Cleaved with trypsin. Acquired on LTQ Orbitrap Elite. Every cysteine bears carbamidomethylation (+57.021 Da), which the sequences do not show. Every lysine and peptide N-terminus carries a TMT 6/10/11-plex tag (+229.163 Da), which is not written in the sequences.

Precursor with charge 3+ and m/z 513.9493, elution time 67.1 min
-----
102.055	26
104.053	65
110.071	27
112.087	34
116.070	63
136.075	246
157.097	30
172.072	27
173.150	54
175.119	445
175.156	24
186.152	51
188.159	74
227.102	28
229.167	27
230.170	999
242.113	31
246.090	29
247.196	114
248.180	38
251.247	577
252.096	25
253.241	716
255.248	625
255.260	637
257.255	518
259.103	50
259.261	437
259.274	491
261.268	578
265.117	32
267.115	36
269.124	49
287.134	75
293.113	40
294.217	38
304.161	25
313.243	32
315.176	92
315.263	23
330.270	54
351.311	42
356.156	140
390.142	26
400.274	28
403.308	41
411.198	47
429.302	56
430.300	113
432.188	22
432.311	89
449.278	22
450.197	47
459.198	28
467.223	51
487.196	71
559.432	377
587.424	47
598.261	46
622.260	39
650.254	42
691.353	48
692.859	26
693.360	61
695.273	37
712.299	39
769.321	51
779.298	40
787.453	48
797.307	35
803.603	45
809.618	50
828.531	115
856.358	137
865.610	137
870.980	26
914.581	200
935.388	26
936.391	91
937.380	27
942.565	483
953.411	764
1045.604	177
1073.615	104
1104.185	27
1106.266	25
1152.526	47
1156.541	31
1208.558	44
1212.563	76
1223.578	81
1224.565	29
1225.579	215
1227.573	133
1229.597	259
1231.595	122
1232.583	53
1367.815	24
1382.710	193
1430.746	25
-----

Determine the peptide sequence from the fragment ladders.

For precursor m/z 513.9493 and charge 3+: neutral mass 1538.826 Da.

y series, read from the C-terminus, beginning at water plus a proton (19.018):
y1 175.119: +156.101 = R
y2 304.161: +129.042 = E
y3 467.223: +163.062 = Y
y4 598.261: +131.038 = M
y5 712.299: +114.038 = N
y6 769.321: +57.022 = G
y7 856.358: +87.037 = S
y8 953.411: +97.053 = P
Going from the last y ion to the whole peptide (MH+): 586.42 = K(+229.16) with the terminal +229.16

With a proton (1.007) as the starting point, the b ladder from the N-terminus reads:
b1 587.424: +586.417 = K(+229.16) with the terminal +229.16
b? 828.531: +241.107 = a gap (residues unknown)
b? 942.565: +114.034 = N
b? 1073.615: +131.050 = M
End of the b ladder to MH+ - H2O: 448.21 = a gap (residues unknown)

Record: peptide KPSGNMYER, matched; mass 1538.828 Da, calculated.

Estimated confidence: 99%
Marked peaks: Imm-E 102.055, Imm-M 104.053, Imm-R-NH3 112.087, Imm-Y 136.075, y1 175.119, whole tag 230.170, PSG internal 242.113, SGN internal 259.103, y2-NH3 287.134, b1 2+ 294.217, y2 304.161, PSGN internal 356.156, SGNM internal 390.142, y3-NH3 450.197, y3 467.223, PSGNM internal 487.196, a1 559.432, b1 587.424, y4 598.261, PSGNMY internal 650.254, y5-NH3 695.273, y5 712.299, y6 769.321, b4 828.531, y7 856.358, a5 914.581, y8-H2O 935.388, y8-NH3 936.391, b5 942.565, y8 953.411, b6 1073.615